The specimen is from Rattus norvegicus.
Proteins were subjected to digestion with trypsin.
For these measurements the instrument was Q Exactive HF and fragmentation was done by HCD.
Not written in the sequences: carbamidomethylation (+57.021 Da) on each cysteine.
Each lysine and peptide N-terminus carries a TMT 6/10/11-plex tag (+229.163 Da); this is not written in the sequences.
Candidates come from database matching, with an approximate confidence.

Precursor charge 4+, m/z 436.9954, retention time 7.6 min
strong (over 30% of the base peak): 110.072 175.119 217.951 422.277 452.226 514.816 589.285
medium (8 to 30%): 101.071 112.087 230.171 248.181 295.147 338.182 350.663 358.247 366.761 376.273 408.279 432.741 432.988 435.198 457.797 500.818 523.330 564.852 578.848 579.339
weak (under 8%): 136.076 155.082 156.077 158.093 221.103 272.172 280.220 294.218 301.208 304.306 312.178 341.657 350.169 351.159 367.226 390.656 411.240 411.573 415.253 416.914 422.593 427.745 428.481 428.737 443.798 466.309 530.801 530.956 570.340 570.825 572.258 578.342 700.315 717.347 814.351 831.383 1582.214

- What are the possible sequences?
  KQQANQHNYR - 99%

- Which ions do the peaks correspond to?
  101.07 immonium Q, 110.07 immonium H, 112.09 immonium R-NH3, 136.08 immonium Y, 158.09 y1-NH3, 175.12 y1, 230.17 whole tag, 294.22 b1++, 295.15 y4++, 338.18 y2, 350.66 y5-NH3++, 358.25 b2++, 422.28 b3++, 432.74 prec-NH3++++, 432.99 prec-NH3++++ M+1, 435.20 y3-NH3, 452.23 y3, 457.80 b4++, 514.82 b5++, 572.26 y4-NH3, 578.85 b6++, 589.29 y4, 700.32 y5-NH3, 717.35 y5, 831.38 y6

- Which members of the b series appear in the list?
  b1, b2, b3, b4, b5 and b6.

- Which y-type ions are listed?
  y1, y2, y3, y4, y5 and y6.